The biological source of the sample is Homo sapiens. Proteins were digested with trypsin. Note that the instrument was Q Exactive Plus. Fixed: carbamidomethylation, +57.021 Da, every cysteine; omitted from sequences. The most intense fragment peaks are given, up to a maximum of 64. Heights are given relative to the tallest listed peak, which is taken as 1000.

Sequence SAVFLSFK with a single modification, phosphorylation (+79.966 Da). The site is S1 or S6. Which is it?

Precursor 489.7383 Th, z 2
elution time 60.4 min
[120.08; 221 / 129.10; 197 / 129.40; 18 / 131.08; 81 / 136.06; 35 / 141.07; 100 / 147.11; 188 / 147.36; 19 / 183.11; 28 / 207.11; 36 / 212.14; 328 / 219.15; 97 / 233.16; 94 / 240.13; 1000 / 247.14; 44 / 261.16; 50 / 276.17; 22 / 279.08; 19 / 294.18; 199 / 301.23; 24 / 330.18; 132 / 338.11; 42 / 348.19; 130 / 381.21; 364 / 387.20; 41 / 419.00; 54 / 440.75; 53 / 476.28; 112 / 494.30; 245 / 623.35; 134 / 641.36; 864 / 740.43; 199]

Position of the modification: S1. Written out: S(+79.97)AVFLSFK. Take y3 at 381.21, y4 at 494.30 and y5 at 641.36: this evidence fits S1 and not S6.

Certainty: high, 99%
Assigned peaks: 120.08 Imm-F; 129.10 y1-H2O; 141.07 b2-H3PO4; 147.11 y1; 219.15 int. VF-CO; 233.16 int. FL-CO; 240.13 b3-H3PO4; 247.14 int. VF; 261.16 int. FL; 276.17 y2-H2O; 294.18 y2; 330.18 int. FLS-H2O; 338.11 b3; 348.19 int. FLS; 381.21 y3; 387.20 b4-H3PO4; 440.75 prec-H3PO4 2+; 476.28 y4-H2O; 494.30 y4; 623.35 y5-H2O; 641.36 y5; 740.43 y6